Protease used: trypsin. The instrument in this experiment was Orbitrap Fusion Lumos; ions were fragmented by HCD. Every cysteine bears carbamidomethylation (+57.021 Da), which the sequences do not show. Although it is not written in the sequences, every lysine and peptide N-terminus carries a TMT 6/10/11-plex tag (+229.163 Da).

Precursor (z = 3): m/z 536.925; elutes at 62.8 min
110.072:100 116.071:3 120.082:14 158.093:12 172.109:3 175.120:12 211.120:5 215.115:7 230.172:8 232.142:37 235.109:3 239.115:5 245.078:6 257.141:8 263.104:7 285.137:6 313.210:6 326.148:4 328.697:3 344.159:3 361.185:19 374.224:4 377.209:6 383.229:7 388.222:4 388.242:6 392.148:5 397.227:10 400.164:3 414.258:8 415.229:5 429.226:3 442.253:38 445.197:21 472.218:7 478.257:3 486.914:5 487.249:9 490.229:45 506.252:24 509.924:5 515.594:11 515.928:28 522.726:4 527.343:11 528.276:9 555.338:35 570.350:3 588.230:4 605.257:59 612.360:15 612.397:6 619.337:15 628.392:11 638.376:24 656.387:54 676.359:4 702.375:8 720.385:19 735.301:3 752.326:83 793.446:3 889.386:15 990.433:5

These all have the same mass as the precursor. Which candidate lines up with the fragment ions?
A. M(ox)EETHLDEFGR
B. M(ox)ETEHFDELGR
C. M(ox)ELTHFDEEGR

C - M(ox)ELTHFDEEGR. Counting the matched b and y ions gives 4 for A, 4 for B and 14 for C.

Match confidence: very strong
Fragment matches:
- H immonium, 110.072
- F immonium, 120.082
- y1-NH3, 158.093
- y1, 175.120
- TH-CO internal, 211.120
- y2-NH3, 215.115
- whole tag, 230.172
- y2, 232.142
- FD-CO internal, 235.109
- TH internal, 239.115
- DE internal, 245.078
- HF-CO internal, 257.141
- FD internal, 263.104
- HF internal, 285.137
- y3-NH3, 344.159
- y3, 361.185
- b1, 377.209
- FDE internal, 392.148
- HFD internal, 400.164
- b5²⁺, 429.226
- b2-CH4SO, 442.253
- y7²⁺, 445.197
- y4-H2O, 472.218
- a2, 478.257
- y4, 490.229
- b2, 506.252
- p-CH4SO³⁺, 515.594
- b3-CH4SO, 555.338
- y5-NH3, 588.230
- y5, 605.257
- b3, 619.337
- b4-CH4SO, 656.387
- b4-H2O, 702.375
- b4, 720.385
- y6-NH3, 735.301
- y6, 752.326
- b5-CH4SO, 793.446
- y7, 889.386
- y8, 990.433